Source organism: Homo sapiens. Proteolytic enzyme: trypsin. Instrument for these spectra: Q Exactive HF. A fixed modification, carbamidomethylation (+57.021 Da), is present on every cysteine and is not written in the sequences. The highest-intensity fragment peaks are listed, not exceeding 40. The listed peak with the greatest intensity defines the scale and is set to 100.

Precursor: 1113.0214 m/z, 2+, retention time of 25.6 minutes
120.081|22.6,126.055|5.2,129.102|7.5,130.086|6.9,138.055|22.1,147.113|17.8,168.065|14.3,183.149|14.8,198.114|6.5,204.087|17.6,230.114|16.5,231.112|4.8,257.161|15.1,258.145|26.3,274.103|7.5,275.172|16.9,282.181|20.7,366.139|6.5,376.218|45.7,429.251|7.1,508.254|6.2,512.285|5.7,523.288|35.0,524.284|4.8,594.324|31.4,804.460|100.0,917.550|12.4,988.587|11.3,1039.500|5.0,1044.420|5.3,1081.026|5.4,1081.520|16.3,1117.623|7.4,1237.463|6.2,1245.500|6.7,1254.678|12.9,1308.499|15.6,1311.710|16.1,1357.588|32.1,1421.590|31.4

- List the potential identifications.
  * GDTFSCM[+15.9949]VGHEALPLAFTQK: 99%

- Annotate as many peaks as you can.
  147.113  y(1)
275.172  y(2)
376.218  y(3)
523.288  y(4)
594.324  y(5)
804.460  y(7)
917.550  y(8)
988.587  y(9)
1117.623  y(10)
1254.678  y(11)
1311.710  y(12)
274.103  b(3)
1237.463  b(11)
1308.499  b(12)
1421.590  b(13)
129.102  y(1)-H2O
130.086  y(1)-NH3
257.161  y(2)-H2O
258.145  y(2)-NH3
1044.420  b(10)-CH4SO
1357.588  b(13)-CH4SO
1081.026  precursor-CH4SO^2
230.114  TQ internal
282.181  ALP internal
429.251  PLAF internal
120.081  imm. F

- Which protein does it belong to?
  Immunoglobulin heavy constant alpha 1 (IGHA1, P01876), residues 308 to 327.

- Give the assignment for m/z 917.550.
  mz=917.550; ion=y(8); description=the last 8 residues (LPLAFTQK), charge 1+

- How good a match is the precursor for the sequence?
  The m/z should be 1113.0219 in theory, so the error is -0.5 ppm.